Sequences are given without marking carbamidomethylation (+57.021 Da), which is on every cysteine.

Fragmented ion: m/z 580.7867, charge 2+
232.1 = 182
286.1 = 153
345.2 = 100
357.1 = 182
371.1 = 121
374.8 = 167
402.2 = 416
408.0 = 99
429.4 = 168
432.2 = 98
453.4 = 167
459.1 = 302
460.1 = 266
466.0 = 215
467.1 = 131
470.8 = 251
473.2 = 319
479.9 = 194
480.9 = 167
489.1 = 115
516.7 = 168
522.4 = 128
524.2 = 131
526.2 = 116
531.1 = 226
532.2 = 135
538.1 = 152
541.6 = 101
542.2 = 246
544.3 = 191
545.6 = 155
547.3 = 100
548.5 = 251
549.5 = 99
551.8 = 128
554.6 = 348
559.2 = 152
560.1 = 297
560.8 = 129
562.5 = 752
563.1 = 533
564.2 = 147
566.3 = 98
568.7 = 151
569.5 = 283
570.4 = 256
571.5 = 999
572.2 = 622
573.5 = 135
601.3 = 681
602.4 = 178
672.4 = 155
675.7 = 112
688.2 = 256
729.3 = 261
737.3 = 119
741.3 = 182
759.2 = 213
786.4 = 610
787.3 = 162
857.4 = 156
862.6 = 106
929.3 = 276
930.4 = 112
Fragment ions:
y2: 232.1
y3: 345.2
y4: 402.2
y5: 473.2
y6: 544.3
y7: 601.3
y8: 672.4
y9: 729.3
y10: 786.4
y11: 857.4
y11++: 429.4
y12++: 479.9
b5: 432.2
b6: 489.1
b9: 688.2
b10: 759.2
b12: 929.3
y6-H2O: 526.2
b3-H2O: 286.1
b4-H2O: 357.1
b7-H2O: 542.2
b10-H2O: 741.3
prec-H2O++: 571.5
y7 13C: 602.4
y10 13C: 787.3
b12 13C: 930.4
Assignment: DSTAGGAGAAGIGR, 99%
Matched intensity: 46% | Backbone bonds with an ion: 11 of 13 | Protein match: Phospholipid:diacylglycerol transferase (PDAT1, H6V961) | Location: 772-785

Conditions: The specimen is from Chlamydomonas reinhardtii. The protease here was trypsin. The fragment scans are low resolution (about ±0.5 m/z).